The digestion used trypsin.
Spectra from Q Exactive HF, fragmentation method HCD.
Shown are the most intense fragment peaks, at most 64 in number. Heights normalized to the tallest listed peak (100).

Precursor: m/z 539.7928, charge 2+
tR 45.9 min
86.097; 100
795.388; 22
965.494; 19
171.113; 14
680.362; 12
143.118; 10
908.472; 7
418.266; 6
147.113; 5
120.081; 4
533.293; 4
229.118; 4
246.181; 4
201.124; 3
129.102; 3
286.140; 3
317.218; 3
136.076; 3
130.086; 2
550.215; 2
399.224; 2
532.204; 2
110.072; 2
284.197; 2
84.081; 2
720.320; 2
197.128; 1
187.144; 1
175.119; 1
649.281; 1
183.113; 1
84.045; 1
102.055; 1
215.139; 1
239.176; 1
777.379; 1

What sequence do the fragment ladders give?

The precursor ion at m/z 539.7928 carries charge 2+, so its neutral mass is 1077.571 Da.

y ladder from the C-terminus, baseline water + proton = 19.018:
y1 147.113: +128.095 = K
y2 246.181: +99.068 = V
y3 317.218: +71.037 = A
y4 418.266: +101.048 = T
y5 533.293: +115.027 = D
y6 680.362: +147.069 = F
y7 795.388: +115.026 = D
y8 908.472: +113.084 = L/I
y9 965.494: +57.022 = G
Final y -> MH+: 113.08 = L/I

Here is the b series, read from the N-terminus and starting from a proton (1.007):
b2 171.113: +170.106 = a gap that could be A + V, or G + L/I
b3 284.197: +113.084 = L/I
b4 399.224: +115.027 = D

Peptide match LGLDFDTAVK; calc. mass 1077.571 Da. Telling L from I takes more than these masses.

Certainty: 99%
Peak assignments: {"147.113": "y1 +K", "246.181": "y2 +V", "317.218": "y3 +A", "418.266": "y4 +T", "533.293": "y5 +D", "680.362": "y6 +F", "795.388": "y7 +D", "908.472": "y8 +L", "965.494": "y9 +G", "171.113": "b2 +LG", "284.197": "b3 +L", "399.224": "b4 +D", "129.102": "y1-H2O", "130.086": "y1-NH3", "777.379": "y7-H2O", "143.118": "a2", "201.124": "int(LD-CO)", "229.118": "int(LD)", "286.140": "int(GLD)", "84.081": "K-NH3 immonium", "86.097": "L/I immonium", "120.081": "F immonium"}